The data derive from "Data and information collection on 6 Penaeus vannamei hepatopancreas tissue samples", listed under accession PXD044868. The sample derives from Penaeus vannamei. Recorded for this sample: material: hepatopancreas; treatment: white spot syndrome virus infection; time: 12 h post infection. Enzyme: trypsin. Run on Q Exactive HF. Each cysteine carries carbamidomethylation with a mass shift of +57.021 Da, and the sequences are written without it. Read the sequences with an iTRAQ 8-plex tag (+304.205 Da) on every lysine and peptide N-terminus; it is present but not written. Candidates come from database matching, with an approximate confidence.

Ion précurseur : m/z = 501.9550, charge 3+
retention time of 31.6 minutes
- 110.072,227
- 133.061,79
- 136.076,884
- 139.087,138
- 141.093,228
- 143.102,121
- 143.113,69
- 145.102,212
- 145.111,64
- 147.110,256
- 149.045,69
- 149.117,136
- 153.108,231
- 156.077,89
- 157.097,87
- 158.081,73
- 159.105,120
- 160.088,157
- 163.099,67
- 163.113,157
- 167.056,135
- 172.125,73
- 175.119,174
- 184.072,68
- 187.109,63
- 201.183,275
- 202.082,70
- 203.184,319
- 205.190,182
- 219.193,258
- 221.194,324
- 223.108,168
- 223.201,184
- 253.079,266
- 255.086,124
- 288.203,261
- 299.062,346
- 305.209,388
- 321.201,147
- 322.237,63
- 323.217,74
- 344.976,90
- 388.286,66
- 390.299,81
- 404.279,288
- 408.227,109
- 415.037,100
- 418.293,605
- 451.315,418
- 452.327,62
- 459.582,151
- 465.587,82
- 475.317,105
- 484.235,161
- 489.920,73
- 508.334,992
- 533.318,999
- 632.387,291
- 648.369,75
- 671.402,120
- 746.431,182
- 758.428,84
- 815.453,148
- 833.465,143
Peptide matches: {"LDVNSYGK": 0.99}
Calculated mass: 1502.8554 Da
Explained intensity: 42%
Cleavages seen: 7 of 7
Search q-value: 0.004
Protein: Gamma-interferon-inducible lysosomal thiol reductase (C7M84_018780, A0A423SGN1)
Species: Penaeus vannamei
Peptide ends: one end was not made by the enzyme
Identified fragments: 136.076 [imm Y]; 305.209 [whole tag]; 390.299 [a1]; 418.293 [b1]; 451.315 [y1]; 508.334 [y2]; 533.318 [b2]; 632.387 [b3]; 671.402 [y3]; 746.431 [b4]; 758.428 [y4]; 815.453 [b5-H2O]; 833.465 [b5]